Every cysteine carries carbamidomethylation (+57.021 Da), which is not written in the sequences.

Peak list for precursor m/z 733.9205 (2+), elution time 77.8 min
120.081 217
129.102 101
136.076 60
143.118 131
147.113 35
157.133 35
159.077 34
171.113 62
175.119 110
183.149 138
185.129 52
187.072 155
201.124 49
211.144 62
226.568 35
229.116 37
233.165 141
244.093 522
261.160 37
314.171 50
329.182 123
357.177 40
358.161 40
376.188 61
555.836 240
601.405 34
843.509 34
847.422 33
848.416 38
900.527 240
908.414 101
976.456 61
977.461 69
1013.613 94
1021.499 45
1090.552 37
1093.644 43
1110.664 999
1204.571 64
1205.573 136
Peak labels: 175.119 y1, 601.405 y5, 843.509 y7, 900.527 y8, 1013.613 y9, 1110.664 y10, 555.836 y10^2+, 187.072 b2, 244.093 b3, 357.177 b4, 1093.644 y10-NH3, 159.077 a2, 329.182 a4, 143.118 internal-GI-CO, 171.113 internal-GI, 183.149 internal-IP-CO, 201.124 internal-TV, 211.144 internal-IP
Interpretation: DAGIPLGNQTVLLR (confident)
Chemical formula: C64H111N19O20 | Calculated monoisotopic mass: 1465.8253 Da | Mass error: +0.8 ppm | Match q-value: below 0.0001 | Protein: L-lysine 2,3-aminomutase (Ferpe_0541, H9UAY6) | Protein's organism: Fervidobacterium pennivorans | Measured neutral mass: 1465.826 Da | Cleavage: one end was not made by the enzyme | Residues whose order the peaks leave open: D1-A2, N8-Q9, T10-L13

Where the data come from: The biological material was derived from Fervidobacterium pennivorans DSM 9078. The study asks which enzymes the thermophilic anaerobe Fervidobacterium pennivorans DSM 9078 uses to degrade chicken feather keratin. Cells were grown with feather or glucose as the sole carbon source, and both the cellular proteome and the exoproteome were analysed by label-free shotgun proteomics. Experimental condition: strain: DSM 9078; genome: CP003260. Protease used: trypsin. Recorded on Orbitrap Exploris 480.